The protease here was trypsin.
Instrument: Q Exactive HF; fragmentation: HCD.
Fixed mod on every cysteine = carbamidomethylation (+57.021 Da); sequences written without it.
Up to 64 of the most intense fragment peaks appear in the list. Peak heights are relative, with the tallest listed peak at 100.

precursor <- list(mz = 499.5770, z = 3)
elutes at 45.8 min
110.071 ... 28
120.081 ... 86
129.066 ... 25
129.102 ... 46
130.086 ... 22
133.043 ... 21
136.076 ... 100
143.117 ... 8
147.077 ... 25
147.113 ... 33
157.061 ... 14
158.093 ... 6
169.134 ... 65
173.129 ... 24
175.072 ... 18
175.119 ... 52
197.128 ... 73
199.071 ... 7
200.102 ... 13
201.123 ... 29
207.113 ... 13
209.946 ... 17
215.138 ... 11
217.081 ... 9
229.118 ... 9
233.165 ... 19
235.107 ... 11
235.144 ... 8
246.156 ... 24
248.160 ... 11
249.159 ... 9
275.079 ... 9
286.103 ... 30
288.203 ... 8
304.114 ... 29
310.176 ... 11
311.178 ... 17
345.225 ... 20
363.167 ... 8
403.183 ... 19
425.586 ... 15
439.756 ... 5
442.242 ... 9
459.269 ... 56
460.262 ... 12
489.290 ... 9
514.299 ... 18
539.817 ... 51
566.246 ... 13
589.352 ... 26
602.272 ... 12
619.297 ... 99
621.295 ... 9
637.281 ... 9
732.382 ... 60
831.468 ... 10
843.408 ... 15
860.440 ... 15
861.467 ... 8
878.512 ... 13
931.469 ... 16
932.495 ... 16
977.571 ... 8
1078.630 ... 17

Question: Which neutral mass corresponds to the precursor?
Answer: 1495.709 Da, i.e. (m/z − 1.00728) × 3.

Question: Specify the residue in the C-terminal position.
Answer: Arginine, written R.

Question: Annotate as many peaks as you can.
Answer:
  133.043 immonium C(cam)
  136.076 immonium Y
  147.077 a2
  157.061 b2-H2O
  158.093 y1-NH3
  175.072 b2
  175.119 y1
  199.071 internal-SE-H2O
  200.102 internal-AQ
  201.123 internal-EV-CO
  207.113 internal-YA-CO
  217.081 internal-SE
  229.118 internal-EV
  235.107 internal-YA
  246.156 y2
  275.079 internal-CN
  286.103 b3-H2O
  304.114 b3
  345.225 y3
  363.167 internal-YAQ
  403.183 b4
  442.242 y4-NH3
  459.269 y4
  566.246 b5
  602.272 y5-NH3
  619.297 y5
  637.281 b6
  732.382 y6
  843.408 y7-NH3
  860.440 y7

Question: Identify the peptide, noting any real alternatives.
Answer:
1. SSEVYAQLCNVAR - confident

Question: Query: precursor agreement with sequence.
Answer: m/z calculated: 499.5769. Resulting error: +0.2 ppm.

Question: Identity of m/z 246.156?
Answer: The signal at m/z 246.156 corresponds to y2, namely the last 2 residues (AR), charge 1+.

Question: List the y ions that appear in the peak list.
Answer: y1, y2, y3, y4, y5, y6 and y7.

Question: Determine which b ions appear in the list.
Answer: b2, b3, b4, b5 and b6.